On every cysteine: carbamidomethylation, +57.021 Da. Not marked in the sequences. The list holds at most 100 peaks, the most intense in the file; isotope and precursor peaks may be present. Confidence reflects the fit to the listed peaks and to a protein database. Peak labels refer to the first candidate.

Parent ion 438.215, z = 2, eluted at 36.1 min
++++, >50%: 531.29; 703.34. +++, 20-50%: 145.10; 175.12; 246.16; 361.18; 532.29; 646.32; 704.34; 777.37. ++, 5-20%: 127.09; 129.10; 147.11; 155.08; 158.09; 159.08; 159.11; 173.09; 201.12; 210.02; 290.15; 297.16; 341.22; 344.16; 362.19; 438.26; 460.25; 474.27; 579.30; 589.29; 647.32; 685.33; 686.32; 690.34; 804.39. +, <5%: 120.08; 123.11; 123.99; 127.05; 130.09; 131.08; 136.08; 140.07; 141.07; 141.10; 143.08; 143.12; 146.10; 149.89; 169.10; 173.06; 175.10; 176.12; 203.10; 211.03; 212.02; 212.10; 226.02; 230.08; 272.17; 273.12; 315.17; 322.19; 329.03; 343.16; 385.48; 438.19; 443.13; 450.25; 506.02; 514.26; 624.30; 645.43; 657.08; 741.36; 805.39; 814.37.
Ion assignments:
131.08 → internal-TG-CO
141.07 → internal-TG-H2O
145.10 → a2+
146.10 → a2+ M+1
155.08 → b2-H2O+
158.09 → y1-NH3+
159.08 → internal-TG
173.06 → internal-GD
173.09 → b2+
175.12 → y1+
176.12 → y1+ M+1
212.10 → b3-H2O+
230.08 → internal-GDG
273.12 → y2-NH3+
290.15 → y2+
343.16 → internal-GDGL
344.16 → y3-NH3+
361.18 → y3+
362.19 → y3+ M+1
474.27 → y4+
514.26 → y5-NH3+
531.29 → y5+
532.29 → y5+ M+1
646.32 → y6+
647.32 → y6+ M+1
685.33 → y7-H2O+
703.34 → y7+
704.34 → y7+ M+1
804.39 → y8+
805.39 → y8+ M+1
ID: ATGDGLADR
Chance of being right: 0.99
Not ruled out: none in contention
Elemental formula: C34H58N12O15
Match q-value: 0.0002
Source protein: A-kinase anchor protein 17A (AKAP17A, Q02040)
Location: 590-598
Precursor neutral mass: 874.415 Da
Stretches of unproven order: none
Probable second peptide in the scan: VSTEVDAR (2+, m/z 438.72): y2+ 246.16, y4+ 460.25, y5+ 589.29, y6+ 690.34, y7+ 777.37

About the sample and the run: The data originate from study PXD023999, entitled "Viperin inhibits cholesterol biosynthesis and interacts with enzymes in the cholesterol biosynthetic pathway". The sample was obtained from Homo sapiens. Sample conditions: strain: HEK293T; material: cells; genotype: 3x-FLAG-viperin overexpression; treatment: anti-FLAG pull-down; extract: anti-FLAG immunoprecipitation. The proteins had been digested by trypsin. Fragment spectra were generated by HCD and measured on Orbitrap Fusion.